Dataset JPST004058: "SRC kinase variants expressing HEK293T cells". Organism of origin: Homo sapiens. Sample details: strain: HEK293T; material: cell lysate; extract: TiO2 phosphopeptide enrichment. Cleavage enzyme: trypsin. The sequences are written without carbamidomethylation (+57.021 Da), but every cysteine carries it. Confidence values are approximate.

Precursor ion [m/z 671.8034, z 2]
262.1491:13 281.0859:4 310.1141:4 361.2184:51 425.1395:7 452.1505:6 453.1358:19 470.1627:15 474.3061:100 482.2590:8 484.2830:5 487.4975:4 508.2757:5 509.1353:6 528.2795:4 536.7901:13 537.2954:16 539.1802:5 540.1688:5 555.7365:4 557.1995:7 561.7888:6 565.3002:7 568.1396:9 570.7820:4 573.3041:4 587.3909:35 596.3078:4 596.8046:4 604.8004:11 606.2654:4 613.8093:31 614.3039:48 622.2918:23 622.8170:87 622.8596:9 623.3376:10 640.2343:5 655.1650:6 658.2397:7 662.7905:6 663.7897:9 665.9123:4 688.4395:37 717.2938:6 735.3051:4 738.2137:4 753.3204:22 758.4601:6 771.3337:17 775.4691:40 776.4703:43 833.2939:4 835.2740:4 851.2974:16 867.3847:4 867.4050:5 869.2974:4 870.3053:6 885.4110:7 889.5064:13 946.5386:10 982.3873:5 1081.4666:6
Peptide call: DGGS(ph)GNSTIIVSR (confidence 99%)
Modified residues: phosphorylation on S4
Chemical formula: C50H88N17O24P
Calculated mass: 1341.5926 Da
Error: -0.2 ppm
Matched intensity: 59%
Protein: E3 ubiquitin-protein ligase HUWE1 (HUWE1, Q7Z6Z7)
Organism: Homo sapiens
Observed mass: 1341.592 Da
Identified fragments:
262.1491	y_2
361.2184	y_3
474.3061	y_4
587.3909	y_5
688.4395	y_6
775.4691	y_7
889.5064	y_8
946.5386	y_9
568.1396	b_6
655.1650	b_7
869.2974	b_9
982.3873	b_10
1081.4666	b_11
508.2757	y_10-H3PO4++
536.7901	y_11-H3PO4++
565.3002	y_12-H3PO4++
470.1627	b_6-H3PO4
557.1995	b_7-H3PO4
658.2397	b_8-H3PO4
738.2137	b_8-H2O
771.3337	b_9-H3PO4
851.2974	b_9-H2O
622.8170	precursor-H3PO4++
662.7905	precursor-H2O++
537.2954	y_11-H3PO4++ iso1